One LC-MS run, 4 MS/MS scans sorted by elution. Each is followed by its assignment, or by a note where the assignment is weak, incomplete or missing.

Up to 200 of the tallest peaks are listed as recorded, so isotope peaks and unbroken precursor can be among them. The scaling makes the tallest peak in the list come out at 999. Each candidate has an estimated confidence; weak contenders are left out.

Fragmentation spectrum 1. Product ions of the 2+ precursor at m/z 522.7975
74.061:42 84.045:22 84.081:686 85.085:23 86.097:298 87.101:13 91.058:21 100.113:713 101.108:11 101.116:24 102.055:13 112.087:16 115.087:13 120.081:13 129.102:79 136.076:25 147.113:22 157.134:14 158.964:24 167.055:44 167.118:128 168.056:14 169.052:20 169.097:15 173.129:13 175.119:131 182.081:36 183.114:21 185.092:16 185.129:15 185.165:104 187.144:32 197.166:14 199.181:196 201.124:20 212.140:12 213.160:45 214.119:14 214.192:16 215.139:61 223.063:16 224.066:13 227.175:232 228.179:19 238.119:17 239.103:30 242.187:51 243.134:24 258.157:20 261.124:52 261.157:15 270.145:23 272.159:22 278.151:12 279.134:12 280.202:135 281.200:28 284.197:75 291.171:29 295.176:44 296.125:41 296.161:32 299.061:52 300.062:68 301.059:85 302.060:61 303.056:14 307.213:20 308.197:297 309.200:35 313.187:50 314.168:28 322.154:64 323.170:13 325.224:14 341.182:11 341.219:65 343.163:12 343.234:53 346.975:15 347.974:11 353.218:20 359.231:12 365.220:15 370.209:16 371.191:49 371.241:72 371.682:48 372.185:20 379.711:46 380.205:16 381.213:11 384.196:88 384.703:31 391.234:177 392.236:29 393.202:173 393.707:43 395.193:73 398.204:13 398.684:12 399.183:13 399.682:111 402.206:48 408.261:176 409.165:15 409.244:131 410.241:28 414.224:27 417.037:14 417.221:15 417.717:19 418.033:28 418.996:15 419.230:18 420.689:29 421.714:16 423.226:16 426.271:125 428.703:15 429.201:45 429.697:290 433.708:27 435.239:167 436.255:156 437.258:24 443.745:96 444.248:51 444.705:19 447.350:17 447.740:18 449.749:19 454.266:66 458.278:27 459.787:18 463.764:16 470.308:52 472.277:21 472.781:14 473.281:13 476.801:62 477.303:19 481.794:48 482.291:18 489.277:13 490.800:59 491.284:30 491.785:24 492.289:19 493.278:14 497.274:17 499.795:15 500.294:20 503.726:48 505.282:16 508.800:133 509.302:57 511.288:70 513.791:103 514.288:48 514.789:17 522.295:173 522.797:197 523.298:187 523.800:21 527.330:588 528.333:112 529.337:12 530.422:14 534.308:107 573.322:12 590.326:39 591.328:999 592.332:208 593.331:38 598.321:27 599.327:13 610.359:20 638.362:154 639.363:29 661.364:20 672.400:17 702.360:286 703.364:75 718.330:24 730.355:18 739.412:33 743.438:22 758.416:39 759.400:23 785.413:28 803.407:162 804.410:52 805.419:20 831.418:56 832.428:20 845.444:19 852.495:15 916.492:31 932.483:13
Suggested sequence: KLTE[Dehydrated]GVLM[Oxidation]R
Match probability: 90%
Cleavages seen: 8 of 8 | Protein: E3 ubiquitin-protein ligase RNF31 (RNF31, Q96EP0) | Measured neutral mass: 1043.580 Da
Peak assignments: y1+ (175.119) | y2+ (322.154) | y3+ (435.239) | y4+ (534.308) | y5+ (591.328) | y6+ (702.360) | y7+ (803.407) | y7++ (402.206) | y8+ (916.492) | b2+ (242.187) | b3+ (343.234) | b4+ (454.266) | b5+ (511.288) | b6+ (610.359) | y2-CH4SO+ (258.157) | y3-CH4SO+ (371.241) | y4-CH4SO+ (470.308) | y5-CH4SO+ (527.330) | y6-CH4SO+ (638.362) | y7-CH4SO+ (739.412) | y7-CH4SO++ (370.209) | y7-H2O++ (393.202) | y8-CH4SO+ (852.495) | y8-H2O++ (449.749) | b3-H2O+ (325.224) | b4-H2O+ (436.255) | b5-H2O+ (493.278) | b7-H2O++ (353.218) | a1+ (101.108) | a2+ (214.192) | a4+ (426.271) | precursor-CH4SO++ (490.800) | precursor-H2O++ (513.791) | precursor++ (522.797) | internal-E[Dehydrated]GVL (381.213) | T immonium (74.061) | K-NH3 immonium (84.081) | L/I immonium (86.097) | R-NH3 immonium (112.087) | K-NH3 immonium isotope (85.085) | L/I immonium isotope (87.101) | y7-H2O++ isotope (393.707) | b4-H2O+ isotope (437.258) | precursor-H2O++ isotope (514.288) | precursor-H2O++ 2nd isotope (514.789) | precursor++ isotope (523.298) | precursor++ 2nd isotope (523.800) | y5-CH4SO+ isotope (528.333) | y5-CH4SO+ 2nd isotope (529.337) | y5+ isotope (592.332) | y5+ 2nd isotope (593.331) | y6-CH4SO+ isotope (639.363) | y6+ isotope (703.364) | y7+ isotope (804.410) | y7+ 2nd isotope (805.419)

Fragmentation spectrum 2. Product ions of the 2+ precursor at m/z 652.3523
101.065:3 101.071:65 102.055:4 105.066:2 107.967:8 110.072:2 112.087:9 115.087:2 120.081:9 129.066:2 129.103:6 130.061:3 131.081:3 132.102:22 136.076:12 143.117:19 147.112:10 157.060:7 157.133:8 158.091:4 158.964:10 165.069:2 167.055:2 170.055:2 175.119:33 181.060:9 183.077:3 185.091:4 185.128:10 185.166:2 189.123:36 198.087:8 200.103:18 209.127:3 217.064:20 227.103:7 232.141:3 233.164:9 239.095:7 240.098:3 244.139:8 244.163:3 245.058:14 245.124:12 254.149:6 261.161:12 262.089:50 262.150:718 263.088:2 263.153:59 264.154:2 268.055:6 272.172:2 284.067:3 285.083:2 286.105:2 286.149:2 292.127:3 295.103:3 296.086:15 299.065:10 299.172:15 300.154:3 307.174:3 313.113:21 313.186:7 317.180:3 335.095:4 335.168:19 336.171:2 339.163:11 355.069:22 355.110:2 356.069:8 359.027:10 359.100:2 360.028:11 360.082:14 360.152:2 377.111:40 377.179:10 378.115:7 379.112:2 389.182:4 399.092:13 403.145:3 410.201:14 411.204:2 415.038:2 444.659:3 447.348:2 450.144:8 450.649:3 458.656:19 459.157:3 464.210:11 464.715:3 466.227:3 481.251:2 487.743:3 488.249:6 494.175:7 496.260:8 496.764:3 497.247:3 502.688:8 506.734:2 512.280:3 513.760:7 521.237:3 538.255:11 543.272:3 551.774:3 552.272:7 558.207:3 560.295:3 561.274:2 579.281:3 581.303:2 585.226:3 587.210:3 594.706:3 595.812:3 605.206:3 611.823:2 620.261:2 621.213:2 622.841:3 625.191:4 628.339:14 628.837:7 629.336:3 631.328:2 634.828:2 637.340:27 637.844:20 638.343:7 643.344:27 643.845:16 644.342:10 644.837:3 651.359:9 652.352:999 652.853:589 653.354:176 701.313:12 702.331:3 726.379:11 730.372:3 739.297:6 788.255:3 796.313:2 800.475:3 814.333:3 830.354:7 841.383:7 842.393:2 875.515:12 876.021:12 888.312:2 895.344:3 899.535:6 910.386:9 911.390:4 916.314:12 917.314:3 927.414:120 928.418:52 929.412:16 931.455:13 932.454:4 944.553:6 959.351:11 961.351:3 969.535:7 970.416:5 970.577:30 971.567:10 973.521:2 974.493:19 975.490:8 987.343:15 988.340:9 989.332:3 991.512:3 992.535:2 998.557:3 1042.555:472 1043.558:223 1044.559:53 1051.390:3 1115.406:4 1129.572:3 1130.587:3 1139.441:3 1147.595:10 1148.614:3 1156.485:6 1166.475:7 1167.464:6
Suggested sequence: not identified
Measured neutral mass: 1302.690 Da

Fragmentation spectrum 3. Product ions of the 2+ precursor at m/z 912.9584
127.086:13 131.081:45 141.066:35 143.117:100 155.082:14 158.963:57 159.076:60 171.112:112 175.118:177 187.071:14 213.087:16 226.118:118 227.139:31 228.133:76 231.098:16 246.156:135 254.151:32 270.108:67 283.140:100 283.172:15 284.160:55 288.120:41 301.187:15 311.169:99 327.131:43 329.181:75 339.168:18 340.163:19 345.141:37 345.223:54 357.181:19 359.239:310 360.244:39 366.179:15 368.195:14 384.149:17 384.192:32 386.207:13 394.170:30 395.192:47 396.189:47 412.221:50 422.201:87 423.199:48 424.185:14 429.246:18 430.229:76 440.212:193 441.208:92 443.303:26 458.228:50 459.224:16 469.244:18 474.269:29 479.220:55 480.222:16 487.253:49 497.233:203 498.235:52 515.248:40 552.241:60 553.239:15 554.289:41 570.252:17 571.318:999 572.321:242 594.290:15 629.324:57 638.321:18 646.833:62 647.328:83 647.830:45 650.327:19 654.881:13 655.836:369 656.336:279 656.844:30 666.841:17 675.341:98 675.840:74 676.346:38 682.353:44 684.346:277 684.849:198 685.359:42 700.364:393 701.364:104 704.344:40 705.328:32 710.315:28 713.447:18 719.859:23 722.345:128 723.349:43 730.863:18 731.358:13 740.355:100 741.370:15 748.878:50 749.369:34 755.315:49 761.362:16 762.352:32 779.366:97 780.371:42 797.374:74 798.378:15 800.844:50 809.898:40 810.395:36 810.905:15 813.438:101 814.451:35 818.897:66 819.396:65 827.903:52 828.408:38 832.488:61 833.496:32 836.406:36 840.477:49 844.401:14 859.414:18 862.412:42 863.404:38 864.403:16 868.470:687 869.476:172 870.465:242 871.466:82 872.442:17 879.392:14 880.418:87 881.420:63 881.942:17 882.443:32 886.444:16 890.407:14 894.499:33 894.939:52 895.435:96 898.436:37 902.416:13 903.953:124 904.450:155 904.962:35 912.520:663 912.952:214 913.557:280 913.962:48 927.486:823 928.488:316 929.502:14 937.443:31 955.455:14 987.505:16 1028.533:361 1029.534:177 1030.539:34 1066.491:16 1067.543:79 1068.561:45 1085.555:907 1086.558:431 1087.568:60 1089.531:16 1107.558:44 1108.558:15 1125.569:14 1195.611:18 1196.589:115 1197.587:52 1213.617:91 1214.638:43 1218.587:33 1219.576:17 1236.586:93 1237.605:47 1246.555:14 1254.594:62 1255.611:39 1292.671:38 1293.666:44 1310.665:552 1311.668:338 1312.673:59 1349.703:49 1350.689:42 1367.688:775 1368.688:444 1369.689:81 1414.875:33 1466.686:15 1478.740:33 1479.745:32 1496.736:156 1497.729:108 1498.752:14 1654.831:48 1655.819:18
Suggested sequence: GLGTEGPQGTGGLEPDLAR
Match probability: 99%
Cleavages seen: 17 of 18 | Protein: E3 ubiquitin-protein ligase RNF31 (RNF31, Q96EP0) | Measured neutral mass: 1823.902 Da
Peak assignments: y1+ (175.118) | y2+ (246.156) | y3+ (359.239) | y4+ (474.269) | y5+ (571.318) | y6+ (700.364) | y7+ (813.438) | y8+ (870.465) | y9+ (927.486) | y10+ (1028.533) | y11+ (1085.555) | y12+ (1213.617) | y13+ (1310.665) | y13++ (655.836) | y14+ (1367.688) | y14++ (684.346) | y15+ (1496.736) | y17++ (827.903) | b2+ (171.112) | b3+ (228.133) | b4+ (329.181) | b5+ (458.228) | b6+ (515.248) | b8+ (740.355) | b9+ (797.374) | b14+ (1254.594) | y5-NH3+ (554.289) | y6-H2O+ (682.353) | y11-H2O+ (1067.543) | y12-H2O+ (1195.611) | y12-NH3+ (1196.589) | y13-H2O++ (646.833) | y13-NH3++ (647.328) | y14-H2O++ (675.341) | y17-H2O++ (818.897) | b4-H2O+ (311.169) | b5-H2O+ (440.212) | b6-H2O+ (497.233) | b7-H2O+ (594.290) | b8-H2O+ (722.345) | b9-H2O+ (779.366) | b10-H2O+ (880.418) | b11-H2O+ (937.443) | b14-H2O+ (1236.586) | a2+ (143.117) | a4+ (301.187) | a5+ (430.229) | a6+ (487.253) | precursor-H2O++ (903.953) | precursor-NH3++ (904.450) | precursor++ (912.952) | internal-GP-CO (127.086) | internal-GT-CO (131.081) | internal-GT-H2O (141.066) | internal-GP (155.082) | internal-GT (159.076) | internal-EG (187.071) | internal-PD (213.087) | internal-PQ (226.118) | internal-TE (231.098) | internal-GTE-H2O (270.108) | internal-GPQ (283.140) | internal-GTE (288.120) | internal-GPQG (340.163) | internal-GTEG (345.141) | internal-PQGTG (441.208) | y3+ isotope (360.244) | b6-H2O+ isotope (498.235) | y5+ isotope (572.321) | y13-NH3++ isotope (647.830) | y13++ isotope (656.336) | y13++ 2nd isotope (656.844) | y14-H2O++ isotope (675.840) | y14-H2O++ 2nd isotope (676.346) | y14++ isotope (684.849) | y6+ isotope (701.364) | b8-H2O+ isotope (723.349) | b9-H2O+ isotope (780.371) | b9+ isotope (798.378) | y17-H2O++ isotope (819.396) | y17++ isotope (828.408) | y8+ isotope (871.466) | b10-H2O+ isotope (881.420) | y9+ isotope (928.488) | y10+ isotope (1029.534) | y10+ 2nd isotope (1030.539) | y11+ isotope (1086.558) | y11+ 2nd isotope (1087.568) | y12-NH3+ isotope (1197.587) | y13+ isotope (1311.668) | y13+ 2nd isotope (1312.673) | y14+ isotope (1368.688) | y14+ 2nd isotope (1369.689) | y15+ isotope (1497.729)

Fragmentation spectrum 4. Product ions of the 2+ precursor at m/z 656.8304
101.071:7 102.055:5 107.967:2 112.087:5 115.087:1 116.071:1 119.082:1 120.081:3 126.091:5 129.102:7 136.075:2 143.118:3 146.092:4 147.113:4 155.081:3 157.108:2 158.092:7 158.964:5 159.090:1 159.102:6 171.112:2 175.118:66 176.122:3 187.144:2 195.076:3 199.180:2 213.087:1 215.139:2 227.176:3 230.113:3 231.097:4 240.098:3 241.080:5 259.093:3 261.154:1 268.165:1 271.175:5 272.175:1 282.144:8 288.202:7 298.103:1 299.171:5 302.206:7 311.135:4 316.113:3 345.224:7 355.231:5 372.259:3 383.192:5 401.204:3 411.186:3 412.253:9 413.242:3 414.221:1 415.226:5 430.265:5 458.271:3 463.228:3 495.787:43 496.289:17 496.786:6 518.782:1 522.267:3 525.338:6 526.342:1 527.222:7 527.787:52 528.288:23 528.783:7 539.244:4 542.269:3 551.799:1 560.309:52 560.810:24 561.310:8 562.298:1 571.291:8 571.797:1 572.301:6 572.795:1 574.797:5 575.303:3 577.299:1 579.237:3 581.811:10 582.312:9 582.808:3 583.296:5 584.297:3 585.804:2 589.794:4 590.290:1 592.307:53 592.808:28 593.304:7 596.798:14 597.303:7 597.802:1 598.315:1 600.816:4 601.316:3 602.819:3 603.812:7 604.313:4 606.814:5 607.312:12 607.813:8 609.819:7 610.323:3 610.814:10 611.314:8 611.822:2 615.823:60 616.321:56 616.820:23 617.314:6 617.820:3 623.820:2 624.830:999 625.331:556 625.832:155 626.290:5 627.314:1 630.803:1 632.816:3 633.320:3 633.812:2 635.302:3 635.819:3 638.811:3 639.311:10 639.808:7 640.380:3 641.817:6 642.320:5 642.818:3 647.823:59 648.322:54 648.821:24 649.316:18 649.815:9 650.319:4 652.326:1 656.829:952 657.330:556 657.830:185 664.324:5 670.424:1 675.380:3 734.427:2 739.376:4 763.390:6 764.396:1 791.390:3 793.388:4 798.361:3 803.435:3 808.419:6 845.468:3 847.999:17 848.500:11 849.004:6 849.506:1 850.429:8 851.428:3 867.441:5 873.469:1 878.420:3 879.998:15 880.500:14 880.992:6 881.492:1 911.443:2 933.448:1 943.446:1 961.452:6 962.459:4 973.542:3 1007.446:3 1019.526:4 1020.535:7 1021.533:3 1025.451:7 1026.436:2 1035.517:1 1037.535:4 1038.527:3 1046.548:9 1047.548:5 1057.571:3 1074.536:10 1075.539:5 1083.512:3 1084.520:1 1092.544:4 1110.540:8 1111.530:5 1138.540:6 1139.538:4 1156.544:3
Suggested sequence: unidentified
Measured neutral mass: 1311.646 Da

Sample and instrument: The sample was obtained from Homo sapiens. The sample: strain: HEK293T; material: cells; extract: GST-linear TUBE pulldown, in-gel tryptic digest. The proteins had been digested by trypsin. MS instrument: Q Exactive | fragmentation: HCD.